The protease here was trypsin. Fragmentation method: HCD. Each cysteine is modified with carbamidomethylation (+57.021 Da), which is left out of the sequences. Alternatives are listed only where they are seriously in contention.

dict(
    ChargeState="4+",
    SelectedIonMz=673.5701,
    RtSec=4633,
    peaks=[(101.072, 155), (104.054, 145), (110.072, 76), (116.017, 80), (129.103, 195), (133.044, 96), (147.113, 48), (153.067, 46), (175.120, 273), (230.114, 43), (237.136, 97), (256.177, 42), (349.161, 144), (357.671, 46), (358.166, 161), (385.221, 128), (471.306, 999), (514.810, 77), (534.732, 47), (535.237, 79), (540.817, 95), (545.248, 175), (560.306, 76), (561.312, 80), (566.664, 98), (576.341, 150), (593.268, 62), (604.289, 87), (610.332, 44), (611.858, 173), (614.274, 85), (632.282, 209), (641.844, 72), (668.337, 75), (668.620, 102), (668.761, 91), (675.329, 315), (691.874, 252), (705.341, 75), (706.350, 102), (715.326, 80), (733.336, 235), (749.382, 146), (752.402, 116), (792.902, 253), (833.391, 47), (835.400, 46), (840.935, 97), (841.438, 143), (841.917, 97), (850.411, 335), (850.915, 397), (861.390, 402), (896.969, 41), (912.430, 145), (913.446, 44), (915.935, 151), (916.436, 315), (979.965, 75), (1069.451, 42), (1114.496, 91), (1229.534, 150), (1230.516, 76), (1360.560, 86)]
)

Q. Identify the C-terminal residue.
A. Residue: arginine (R).

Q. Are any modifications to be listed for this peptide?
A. Nope.

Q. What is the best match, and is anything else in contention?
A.
1. RVECSTQMDSDCAAIQRPDPAKR | 0.99

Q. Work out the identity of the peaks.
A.
| m/z | ion |
|---|---|
| 101.07 | immonium Q |
| 104.05 | immonium M |
| 133.04 | immonium C(cam) |
| 175.12 | y1 |
| 230.11 | int(TQ) |
| 256.18 | b2 |
| 358.17 | b6-H2O²⁺ |
| 385.22 | b3 |
| 471.31 | y4 |
| 540.82 | y9²⁺ |
| 545.25 | b4 |
| 576.34 | y10²⁺ |
| 604.29 | a5 |
| 611.86 | y11²⁺ |
| 614.27 | b5-H2O |
| 632.28 | b5 |
| 691.87 | y12²⁺ |
| 705.34 | a6 |
| 715.33 | b6-H2O |
| 733.34 | b6 |
| 749.38 | y13²⁺ |
| 792.90 | y14²⁺ |
| 833.39 | a7 |
| 850.41 | y15²⁺ |
| 850.92 | y15²⁺ iso1 |
| 861.39 | b7 |
| 915.94 | y16²⁺ |
| 916.44 | y16²⁺ iso1 |
| 979.97 | y17²⁺ |

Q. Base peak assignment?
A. It is y4 at m/z 471.306: the last 4 residues (PAKR), charge 1+.

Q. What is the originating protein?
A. A disintegrin and metalloproteinase with thrombospondin motifs 12 (ADAMTS12, P58397), residues 1337 to 1359.

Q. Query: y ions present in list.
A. y1, y4, y9, y10, y11, y12, y13, y14, y15, y16 and y17.